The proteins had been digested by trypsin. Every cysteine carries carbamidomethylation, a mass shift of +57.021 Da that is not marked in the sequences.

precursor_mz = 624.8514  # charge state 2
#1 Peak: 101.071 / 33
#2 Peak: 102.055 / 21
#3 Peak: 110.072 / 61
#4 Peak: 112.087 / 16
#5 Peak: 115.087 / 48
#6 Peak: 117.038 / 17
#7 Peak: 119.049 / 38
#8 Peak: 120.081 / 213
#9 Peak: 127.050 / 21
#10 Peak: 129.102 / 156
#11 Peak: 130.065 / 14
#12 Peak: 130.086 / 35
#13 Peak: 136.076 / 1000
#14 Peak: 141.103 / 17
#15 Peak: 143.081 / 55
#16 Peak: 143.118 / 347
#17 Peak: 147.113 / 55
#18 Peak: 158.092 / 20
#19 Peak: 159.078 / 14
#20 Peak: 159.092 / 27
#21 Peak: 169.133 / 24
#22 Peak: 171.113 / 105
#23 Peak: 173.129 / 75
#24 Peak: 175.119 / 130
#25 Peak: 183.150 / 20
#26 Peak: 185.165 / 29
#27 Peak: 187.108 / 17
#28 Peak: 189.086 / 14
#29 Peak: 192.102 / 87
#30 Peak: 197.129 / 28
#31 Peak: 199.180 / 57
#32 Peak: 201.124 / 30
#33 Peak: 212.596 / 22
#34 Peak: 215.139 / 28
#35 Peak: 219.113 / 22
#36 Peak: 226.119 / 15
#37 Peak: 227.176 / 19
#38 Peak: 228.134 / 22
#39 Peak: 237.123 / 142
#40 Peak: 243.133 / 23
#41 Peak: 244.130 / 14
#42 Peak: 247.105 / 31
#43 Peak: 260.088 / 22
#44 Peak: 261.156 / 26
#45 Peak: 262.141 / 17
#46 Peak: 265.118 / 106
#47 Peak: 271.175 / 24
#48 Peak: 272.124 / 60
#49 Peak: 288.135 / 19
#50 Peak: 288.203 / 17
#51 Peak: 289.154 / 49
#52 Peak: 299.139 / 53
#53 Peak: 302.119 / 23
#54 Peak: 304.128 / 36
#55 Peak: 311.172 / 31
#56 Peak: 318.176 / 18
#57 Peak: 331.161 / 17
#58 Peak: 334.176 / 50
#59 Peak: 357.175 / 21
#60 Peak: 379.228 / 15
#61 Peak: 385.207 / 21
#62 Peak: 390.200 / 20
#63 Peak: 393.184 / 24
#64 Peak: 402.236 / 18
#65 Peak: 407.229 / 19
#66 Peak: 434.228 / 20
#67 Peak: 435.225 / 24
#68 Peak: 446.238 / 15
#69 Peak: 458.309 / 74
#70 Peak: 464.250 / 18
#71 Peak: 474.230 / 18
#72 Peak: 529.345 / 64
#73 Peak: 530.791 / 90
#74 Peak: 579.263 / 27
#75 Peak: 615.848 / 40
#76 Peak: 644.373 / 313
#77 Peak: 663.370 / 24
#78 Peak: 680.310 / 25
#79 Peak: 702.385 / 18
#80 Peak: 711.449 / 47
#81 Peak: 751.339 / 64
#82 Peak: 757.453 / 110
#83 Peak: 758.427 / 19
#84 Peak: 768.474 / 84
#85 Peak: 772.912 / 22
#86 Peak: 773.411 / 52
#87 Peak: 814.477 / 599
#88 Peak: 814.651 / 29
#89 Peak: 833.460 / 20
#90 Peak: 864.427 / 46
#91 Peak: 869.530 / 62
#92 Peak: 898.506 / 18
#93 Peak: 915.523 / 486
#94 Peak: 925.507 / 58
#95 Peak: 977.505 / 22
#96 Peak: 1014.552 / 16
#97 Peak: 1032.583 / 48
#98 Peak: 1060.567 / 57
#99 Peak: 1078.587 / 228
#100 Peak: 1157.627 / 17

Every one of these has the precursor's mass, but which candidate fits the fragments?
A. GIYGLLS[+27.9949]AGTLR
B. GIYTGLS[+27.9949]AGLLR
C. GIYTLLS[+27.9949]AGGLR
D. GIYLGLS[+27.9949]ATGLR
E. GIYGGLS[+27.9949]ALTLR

GIYTGLS[+27.9949]AGLLR, candidate B. b and y ions with a match: 6 for A, 13 for B, 8 for C, 6 for D and 6 for E.

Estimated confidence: 0.90
Ion assignments:
112.087	immonium R-NH3
136.076	immonium Y
143.118	a2
158.092	y1-NH3
159.078	internal TG
171.113	b2
175.119	y1
199.180	internal LL-CO
227.176	internal LL
237.123	internal YT-CO
247.105	internal YT-H2O
265.118	internal YT
271.175	y2-NH3
288.203	y2
334.176	b3
357.175	internal GLS[+27.9949]A
379.228	y7^2
407.229	a4
435.225	b4
458.309	y4
474.230	b5-H2O
529.345	y5
530.791	y10-H2O^2
615.848	precursor-H2O^2
644.373	y6
757.453	y7
814.477	y8
898.506	y9-NH3
915.523	y9
1078.587	y10